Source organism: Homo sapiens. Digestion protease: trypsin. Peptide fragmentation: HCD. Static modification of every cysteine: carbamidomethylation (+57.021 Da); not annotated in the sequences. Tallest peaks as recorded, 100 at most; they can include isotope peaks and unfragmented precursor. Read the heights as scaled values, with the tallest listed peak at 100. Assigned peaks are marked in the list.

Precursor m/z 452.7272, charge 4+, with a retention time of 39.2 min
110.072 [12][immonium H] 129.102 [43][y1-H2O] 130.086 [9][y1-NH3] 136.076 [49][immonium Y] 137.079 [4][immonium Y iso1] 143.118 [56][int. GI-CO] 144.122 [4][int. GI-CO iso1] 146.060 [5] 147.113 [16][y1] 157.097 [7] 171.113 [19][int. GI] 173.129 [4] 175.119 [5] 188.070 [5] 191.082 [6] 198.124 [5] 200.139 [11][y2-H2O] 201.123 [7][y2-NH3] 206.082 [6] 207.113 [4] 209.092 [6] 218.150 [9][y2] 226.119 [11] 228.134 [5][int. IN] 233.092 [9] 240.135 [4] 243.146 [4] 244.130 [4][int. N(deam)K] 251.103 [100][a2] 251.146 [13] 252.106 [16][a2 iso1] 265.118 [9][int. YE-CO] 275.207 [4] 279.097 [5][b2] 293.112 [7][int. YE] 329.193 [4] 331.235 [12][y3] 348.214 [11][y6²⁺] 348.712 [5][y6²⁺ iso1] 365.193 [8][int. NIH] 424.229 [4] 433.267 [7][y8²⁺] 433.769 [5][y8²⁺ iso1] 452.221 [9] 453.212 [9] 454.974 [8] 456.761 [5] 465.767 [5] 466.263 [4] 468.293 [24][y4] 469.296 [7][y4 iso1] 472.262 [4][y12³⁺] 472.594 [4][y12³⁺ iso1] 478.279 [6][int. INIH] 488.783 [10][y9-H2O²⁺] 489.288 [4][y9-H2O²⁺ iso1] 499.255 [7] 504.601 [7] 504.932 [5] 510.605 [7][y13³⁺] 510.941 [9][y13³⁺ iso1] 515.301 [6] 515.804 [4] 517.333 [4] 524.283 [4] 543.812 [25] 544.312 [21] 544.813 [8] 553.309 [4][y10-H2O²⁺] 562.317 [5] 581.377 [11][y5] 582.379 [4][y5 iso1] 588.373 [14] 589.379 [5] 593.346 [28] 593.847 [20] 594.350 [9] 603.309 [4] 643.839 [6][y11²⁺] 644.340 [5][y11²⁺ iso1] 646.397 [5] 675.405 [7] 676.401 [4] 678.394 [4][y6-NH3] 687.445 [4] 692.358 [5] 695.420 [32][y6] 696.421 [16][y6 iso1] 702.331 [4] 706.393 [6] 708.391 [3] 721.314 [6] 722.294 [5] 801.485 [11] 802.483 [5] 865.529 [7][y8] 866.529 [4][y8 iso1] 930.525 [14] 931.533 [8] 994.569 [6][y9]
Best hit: DYN(deam)KYEEGINIHLAK
Probability: 98%
Mods: deamidation on N3
Theoretical neutral mass: 1806.8788 Da
Protein: Cleavage stimulation factor subunit 3 (CSTF3, Q12996)
Order not fixed by the main ion series: D1-Y2, Y5-E6, G8-I9